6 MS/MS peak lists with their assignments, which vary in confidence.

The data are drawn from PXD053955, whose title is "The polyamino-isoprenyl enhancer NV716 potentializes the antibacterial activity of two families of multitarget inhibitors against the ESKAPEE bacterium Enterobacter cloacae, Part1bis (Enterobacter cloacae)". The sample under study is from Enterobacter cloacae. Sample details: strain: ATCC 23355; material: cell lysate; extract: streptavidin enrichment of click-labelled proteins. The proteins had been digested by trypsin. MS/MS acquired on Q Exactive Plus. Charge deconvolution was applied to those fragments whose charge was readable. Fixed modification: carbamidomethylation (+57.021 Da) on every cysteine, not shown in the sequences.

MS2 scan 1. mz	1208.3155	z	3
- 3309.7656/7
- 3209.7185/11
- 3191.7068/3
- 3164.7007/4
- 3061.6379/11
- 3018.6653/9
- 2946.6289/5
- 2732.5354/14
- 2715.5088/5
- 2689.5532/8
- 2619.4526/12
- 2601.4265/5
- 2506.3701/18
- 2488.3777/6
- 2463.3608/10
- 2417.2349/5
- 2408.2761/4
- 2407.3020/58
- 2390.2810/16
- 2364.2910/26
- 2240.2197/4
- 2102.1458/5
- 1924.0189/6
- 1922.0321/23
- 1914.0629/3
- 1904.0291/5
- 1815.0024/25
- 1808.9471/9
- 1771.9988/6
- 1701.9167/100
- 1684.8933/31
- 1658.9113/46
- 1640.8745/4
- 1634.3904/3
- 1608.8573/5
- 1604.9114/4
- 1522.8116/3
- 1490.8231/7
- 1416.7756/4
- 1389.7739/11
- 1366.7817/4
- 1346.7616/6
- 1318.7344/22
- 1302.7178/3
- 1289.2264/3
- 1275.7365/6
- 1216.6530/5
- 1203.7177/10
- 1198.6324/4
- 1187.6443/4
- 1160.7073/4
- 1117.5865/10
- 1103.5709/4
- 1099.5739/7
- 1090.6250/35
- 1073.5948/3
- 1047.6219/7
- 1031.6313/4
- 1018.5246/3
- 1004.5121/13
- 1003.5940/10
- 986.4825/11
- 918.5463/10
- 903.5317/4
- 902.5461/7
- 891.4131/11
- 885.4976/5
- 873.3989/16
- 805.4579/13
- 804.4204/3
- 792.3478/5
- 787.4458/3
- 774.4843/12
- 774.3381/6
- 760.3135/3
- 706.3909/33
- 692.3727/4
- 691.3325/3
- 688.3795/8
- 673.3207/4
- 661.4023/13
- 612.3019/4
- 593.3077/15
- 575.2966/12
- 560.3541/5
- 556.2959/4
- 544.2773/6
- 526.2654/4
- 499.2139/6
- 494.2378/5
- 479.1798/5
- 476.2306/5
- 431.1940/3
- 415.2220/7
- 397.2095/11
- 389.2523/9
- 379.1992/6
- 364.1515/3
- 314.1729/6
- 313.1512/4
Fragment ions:
313.15 int PNT
314.17 b3
364.15 int TFD
389.25 y3
397.21 b4-H2O
415.22 b4
479.18 int TFDD
494.24 int PAHST
499.21 int PNTAD
544.28 b5-H2O
560.35 y4
593.31 int PAHSTV
612.30 int PNTADL
661.40 y5
774.34 b7-H2O
774.48 y6
792.35 b7
873.40 b8-H2O
891.41 b8
902.55 y7
986.48 b9-H2O
1003.59 y8
1073.59 y9-NH3
1090.63 y9
1099.57 b10-H2O
1117.59 b10
1198.63 b11-H2O
1203.72 y10
1216.65 b11
1318.73 y11
1366.78 y25++
1389.77 y12
1490.82 y13
1522.81 y28-NH3++
1684.89 y15-NH3
1701.92 y15
1808.95 b17
1815.00 y16
1904.03 b18-H2O
1914.06 y17
1922.03 b18
2102.15 y19
2390.28 y22-NH3
2407.30 y22
2408.28 y22 isotope
2488.38 y23-H2O
2506.37 y23
2601.43 y24-H2O
2619.45 y24
2715.51 y25-NH3
2732.54 y25
2946.63 y27
3061.64 y28
3191.71 y29-NH3
3309.77 y30
Assignment: EALTFDDVLLVPAHSTVLPNTADLSTQLTK[+43.0058]TIR
Confidence: very likely
Formula: C160H264N42O53

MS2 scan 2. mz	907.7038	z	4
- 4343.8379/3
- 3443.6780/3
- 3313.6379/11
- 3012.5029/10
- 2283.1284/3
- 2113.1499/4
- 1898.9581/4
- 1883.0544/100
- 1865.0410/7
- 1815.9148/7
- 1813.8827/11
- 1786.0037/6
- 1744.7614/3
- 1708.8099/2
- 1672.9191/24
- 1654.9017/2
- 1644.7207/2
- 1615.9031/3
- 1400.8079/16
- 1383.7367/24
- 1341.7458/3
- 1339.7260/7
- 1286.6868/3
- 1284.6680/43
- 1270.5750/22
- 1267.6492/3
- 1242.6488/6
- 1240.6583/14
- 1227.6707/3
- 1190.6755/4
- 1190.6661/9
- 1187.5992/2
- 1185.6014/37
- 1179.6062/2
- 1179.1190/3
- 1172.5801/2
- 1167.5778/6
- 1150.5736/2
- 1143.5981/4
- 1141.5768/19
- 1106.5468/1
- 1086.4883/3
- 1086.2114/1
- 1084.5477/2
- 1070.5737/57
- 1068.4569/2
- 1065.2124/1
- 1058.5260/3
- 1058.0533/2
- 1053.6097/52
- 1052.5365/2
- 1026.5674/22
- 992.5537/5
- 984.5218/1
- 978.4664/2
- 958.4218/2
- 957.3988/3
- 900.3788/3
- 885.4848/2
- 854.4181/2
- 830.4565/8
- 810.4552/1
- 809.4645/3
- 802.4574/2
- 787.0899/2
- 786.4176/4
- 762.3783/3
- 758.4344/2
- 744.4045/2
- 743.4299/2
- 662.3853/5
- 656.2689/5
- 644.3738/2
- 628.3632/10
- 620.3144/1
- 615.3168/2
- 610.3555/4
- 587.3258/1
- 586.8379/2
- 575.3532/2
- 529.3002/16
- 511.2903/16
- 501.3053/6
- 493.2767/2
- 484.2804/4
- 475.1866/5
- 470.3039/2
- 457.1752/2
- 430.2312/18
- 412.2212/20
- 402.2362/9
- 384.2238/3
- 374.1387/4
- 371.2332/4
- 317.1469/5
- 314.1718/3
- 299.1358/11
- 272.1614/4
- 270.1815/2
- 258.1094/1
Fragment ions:
258.11 int AEG
272.16 int LGT
314.17 b3
374.14 int EPM[+15.9949]
475.19 int PM[+15.9949]ET
586.84 y11-H2O++
587.33 y11-NH3++
615.32 b6
628.36 y18+++
644.37 y6
656.27 int PEHYE
786.42 y22+++
978.47 b9
992.55 y19++
1053.61 y10
1086.21 y29+++
1179.12 y22++
1179.61 y22++ isotope
1190.67 y11
1270.58 b11
1400.81 y13
1615.90 y15
1654.90 y16-H2O
1672.92 y16
1744.76 b15
1786.00 y17
1865.04 y18-H2O
1883.05 y18
2113.15 y20
3012.50 y27
3313.64 y30
Assignment: LAEGPFPEHYEPM[+15.9949]ETPLGTNPLHPNVVSSPVVR as its M+1 isotope
Confidence: near certain
Formula: C163H248N42O50S

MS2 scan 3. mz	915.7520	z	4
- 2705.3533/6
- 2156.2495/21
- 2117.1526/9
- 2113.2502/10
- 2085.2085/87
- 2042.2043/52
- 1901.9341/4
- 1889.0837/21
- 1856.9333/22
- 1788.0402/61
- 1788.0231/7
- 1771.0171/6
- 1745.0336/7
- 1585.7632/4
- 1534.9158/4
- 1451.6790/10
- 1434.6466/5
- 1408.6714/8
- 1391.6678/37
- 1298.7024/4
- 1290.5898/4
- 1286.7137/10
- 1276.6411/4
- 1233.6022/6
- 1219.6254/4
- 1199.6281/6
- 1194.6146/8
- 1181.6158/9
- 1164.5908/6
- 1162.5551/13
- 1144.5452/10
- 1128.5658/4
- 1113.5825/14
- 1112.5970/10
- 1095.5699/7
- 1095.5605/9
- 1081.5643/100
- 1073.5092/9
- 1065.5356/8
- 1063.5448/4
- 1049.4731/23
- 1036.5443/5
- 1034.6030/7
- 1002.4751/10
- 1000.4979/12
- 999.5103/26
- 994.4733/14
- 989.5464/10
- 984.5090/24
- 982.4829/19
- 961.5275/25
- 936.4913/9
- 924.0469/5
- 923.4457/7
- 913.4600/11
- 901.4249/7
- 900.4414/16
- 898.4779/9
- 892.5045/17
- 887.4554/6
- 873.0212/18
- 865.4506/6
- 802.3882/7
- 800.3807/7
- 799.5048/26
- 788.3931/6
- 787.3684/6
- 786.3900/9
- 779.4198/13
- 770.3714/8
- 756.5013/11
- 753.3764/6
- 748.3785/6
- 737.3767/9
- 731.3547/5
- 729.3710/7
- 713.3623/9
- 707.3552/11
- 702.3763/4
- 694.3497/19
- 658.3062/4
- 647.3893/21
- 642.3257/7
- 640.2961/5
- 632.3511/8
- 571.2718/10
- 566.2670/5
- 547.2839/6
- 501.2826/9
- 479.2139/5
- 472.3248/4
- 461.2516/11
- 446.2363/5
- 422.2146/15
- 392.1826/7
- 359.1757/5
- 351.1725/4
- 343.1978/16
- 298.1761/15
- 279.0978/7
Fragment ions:
298.18 int LPS
343.20 b3
392.18 int LYD
479.21 int SLYD
571.27 int PSGSEL
799.50 y7
800.38 b8
913.46 b9
982.48 b10-H2O
1000.50 b10
1034.60 y20-NH3++
1095.57 b11-H2O
1113.58 b11
1276.64 b12
1391.67 b13
1534.92 y14
1771.02 y17-NH3
1788.04 y17
1889.08 y18
2085.21 y20
2156.25 y21
Assignment: TQLPSGSELSLYDIAPVTPGVAVDLSHIPTAVK[+43.0058]IK
Confidence: long shot

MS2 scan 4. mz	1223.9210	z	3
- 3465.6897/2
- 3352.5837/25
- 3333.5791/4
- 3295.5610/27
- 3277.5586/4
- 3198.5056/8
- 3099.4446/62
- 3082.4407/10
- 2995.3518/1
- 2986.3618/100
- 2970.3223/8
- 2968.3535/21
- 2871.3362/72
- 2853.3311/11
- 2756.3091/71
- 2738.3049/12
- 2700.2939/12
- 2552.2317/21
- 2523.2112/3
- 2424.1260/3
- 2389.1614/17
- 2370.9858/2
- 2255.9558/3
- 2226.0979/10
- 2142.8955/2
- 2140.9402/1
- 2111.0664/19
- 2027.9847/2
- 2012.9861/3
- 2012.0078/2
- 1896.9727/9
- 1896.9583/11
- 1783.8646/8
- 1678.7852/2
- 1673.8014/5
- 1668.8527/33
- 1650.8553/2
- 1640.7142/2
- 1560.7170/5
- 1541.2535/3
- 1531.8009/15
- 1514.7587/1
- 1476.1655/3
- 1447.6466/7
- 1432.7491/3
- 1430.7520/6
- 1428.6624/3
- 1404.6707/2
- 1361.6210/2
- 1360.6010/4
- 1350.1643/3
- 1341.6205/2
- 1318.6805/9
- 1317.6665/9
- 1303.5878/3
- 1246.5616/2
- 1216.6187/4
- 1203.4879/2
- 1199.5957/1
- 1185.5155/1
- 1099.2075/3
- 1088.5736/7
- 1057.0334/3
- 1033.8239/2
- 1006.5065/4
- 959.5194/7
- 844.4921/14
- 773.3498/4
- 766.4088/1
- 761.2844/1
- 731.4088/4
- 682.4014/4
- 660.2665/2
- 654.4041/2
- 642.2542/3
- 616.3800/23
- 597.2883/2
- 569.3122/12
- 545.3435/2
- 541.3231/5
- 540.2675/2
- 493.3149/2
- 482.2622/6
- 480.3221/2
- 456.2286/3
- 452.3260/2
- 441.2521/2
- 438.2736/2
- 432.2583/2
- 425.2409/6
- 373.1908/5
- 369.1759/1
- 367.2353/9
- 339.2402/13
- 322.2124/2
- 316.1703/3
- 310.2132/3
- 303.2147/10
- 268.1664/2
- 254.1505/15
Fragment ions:
254.15 int GPV
268.17 int IGP
303.21 y2
310.21 int PVI
316.17 b3
367.24 int IGPV
373.19 b4
425.24 int PVID
432.26 y3
540.27 int PVIDN[+0.9840]
541.32 a6
545.34 y4
569.31 b6
597.29 int PVIDN[+0.9840]G
616.38 y5
654.40 a7
682.40 b7
731.41 y6
766.41 y13++
844.49 y7
959.52 y8
1006.51 y17++
1088.57 y9
1199.60 y10-NH3
1216.62 y10
1317.67 y11
1318.68 y11 isotope
1341.62 y22-NH3++
1350.16 y22++
1430.75 y12
1514.76 y13-NH3
1531.80 y13
1650.86 y14-H2O
1668.85 y14
1783.86 y15
1896.97 y16
2012.01 y17
2012.99 y17 isotope
2111.07 y18
2226.10 y19
2389.16 y20
2552.23 y21
2738.30 y23-H2O
2756.31 y23
2853.33 y24-H2O
2871.34 y24
2968.35 y25-H2O
2986.36 y25
3082.44 y26-NH3
3099.44 y26
3198.51 y27
3277.56 y28-H2O
3295.56 y28
3352.58 y29
3465.69 y30
Assignment: MAIGPVIDN[+0.9840]GFYYDVDLDHTLTQEDIDALEKR as its M+2 isotope
Confidence: very likely
Formula: C162H247N39O56S

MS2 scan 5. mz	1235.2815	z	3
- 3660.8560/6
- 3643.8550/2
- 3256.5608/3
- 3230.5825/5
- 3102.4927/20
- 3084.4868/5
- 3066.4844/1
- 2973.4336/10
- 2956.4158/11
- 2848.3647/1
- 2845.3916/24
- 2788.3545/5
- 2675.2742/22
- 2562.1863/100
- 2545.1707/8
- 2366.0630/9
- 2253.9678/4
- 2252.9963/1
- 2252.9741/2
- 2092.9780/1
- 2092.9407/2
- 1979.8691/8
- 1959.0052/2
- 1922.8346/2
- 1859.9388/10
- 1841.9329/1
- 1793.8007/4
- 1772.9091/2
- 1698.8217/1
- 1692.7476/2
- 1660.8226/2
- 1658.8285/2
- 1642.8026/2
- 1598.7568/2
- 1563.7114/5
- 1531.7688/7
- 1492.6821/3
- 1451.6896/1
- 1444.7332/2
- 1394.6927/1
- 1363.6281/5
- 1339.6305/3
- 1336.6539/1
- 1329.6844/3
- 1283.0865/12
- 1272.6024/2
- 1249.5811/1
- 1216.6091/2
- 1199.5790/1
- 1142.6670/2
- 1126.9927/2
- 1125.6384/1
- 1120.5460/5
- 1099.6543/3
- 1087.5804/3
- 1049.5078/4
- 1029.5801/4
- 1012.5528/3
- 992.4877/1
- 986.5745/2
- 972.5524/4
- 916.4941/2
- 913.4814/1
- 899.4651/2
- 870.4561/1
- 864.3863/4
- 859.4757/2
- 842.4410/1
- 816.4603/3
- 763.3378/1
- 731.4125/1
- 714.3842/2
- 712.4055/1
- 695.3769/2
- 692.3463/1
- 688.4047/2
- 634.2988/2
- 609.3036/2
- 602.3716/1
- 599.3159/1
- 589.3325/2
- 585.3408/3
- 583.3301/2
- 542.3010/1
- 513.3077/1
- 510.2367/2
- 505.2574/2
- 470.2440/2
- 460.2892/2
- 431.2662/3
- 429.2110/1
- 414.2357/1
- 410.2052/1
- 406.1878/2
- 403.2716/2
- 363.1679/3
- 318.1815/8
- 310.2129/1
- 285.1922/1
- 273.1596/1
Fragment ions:
285.19 int LK[+43.0058]
310.21 int IPV
318.18 b3
403.27 a4
406.19 y3
414.24 int LK[+43.0058]E
429.21 int K[+43.0058]EQ
431.27 b4
470.24 int PVLC
505.26 y4
513.31 int VLK[+43.0058]E
542.30 int LK[+43.0058]EQ
583.33 int PVLCI
585.34 b5-NH3
602.37 b5
634.30 y5
714.38 b6-NH3
731.41 b6
763.34 y6
842.44 b7-NH3
859.48 b7
864.39 y7
899.47 b8-NH3
916.49 b8
992.49 y8
1012.55 b9-NH3
1029.58 b9
1049.51 y9
1120.55 y10
1125.64 b10-NH3
1126.99 y20++
1142.67 b10
1249.58 y11
1272.60 y23-H2O++
1363.63 y12
1394.69 y25++
1492.68 y13
1563.71 y14
1692.75 y15
1793.80 y16
1922.83 y17
1979.87 y18
2092.94 y19
2252.97 y20
2253.97 y20 isotope
2366.06 y21
2545.17 y23-NH3
2562.19 y23
2675.27 y24
2788.35 y25
2845.39 y26
2956.42 y27-NH3
2973.43 y27
3084.49 y28-H2O
3102.49 y28
3256.56 y29-NH3
Assignment: FAVLK[+43.0058]EQGLIPVLCIGETEAENEAGKTEEVCAR
Confidence: very likely
Formula: C158H259N43O55S2

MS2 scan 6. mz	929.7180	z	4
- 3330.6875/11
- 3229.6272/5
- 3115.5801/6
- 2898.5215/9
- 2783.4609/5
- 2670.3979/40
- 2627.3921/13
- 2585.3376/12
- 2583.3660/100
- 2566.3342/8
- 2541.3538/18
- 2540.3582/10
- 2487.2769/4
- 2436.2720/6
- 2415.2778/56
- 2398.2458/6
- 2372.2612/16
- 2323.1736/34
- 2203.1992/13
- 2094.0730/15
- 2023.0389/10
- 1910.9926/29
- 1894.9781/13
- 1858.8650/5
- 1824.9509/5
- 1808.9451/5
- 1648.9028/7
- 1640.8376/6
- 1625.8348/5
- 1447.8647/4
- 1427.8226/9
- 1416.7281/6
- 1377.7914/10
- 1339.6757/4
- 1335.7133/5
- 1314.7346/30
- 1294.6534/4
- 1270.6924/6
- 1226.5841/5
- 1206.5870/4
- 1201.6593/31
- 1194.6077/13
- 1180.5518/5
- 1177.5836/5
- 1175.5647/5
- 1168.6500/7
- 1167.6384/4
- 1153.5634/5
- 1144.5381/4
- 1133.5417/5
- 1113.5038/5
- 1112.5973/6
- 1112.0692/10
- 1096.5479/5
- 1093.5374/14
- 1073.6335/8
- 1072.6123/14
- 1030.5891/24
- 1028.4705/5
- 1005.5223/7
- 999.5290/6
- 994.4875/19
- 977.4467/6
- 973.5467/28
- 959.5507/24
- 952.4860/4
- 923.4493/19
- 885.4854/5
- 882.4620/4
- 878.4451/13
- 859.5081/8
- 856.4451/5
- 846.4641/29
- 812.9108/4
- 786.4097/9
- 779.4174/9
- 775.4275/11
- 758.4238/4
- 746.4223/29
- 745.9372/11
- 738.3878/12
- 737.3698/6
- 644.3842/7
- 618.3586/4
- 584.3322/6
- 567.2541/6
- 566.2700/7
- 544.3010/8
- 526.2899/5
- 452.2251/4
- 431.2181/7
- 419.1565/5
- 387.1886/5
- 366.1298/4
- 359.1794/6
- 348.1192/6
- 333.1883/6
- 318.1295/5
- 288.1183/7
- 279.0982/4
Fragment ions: no ion series assigned
Assignment: no confident match